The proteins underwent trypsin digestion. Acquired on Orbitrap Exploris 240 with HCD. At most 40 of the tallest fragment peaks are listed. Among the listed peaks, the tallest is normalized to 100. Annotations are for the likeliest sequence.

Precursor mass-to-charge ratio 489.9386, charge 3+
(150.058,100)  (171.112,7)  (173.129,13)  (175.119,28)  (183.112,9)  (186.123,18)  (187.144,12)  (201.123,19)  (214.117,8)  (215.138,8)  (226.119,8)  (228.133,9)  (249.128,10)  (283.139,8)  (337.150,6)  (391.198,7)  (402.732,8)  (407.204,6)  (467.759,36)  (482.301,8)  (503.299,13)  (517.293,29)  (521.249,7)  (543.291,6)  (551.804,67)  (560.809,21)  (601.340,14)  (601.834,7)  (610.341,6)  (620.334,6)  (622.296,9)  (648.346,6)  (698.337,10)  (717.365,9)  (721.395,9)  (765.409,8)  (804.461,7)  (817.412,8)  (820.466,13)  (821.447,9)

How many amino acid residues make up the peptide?
The peptide has 14 residues.

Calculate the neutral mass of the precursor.
That works out to 1466.794 Da: (m/z − 1.00728) × 3.

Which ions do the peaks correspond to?
150.058	y1
249.128	y2
201.123	b2
721.395	b7
820.466	b8
467.759	b9(2+)
517.293	b10(2+)
560.809	b11(2+)
610.341	b12(2+)
183.112	b2-H2O
551.804	b11-H2O(2+)
601.340	b12-H2O(2+)
601.834	b12-NH3(2+)
173.129	a2
186.123	internal GK
214.117	internal VN
648.346	internal PTHVNV

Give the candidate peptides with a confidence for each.
LSGKPTHVNVSVVM 0.99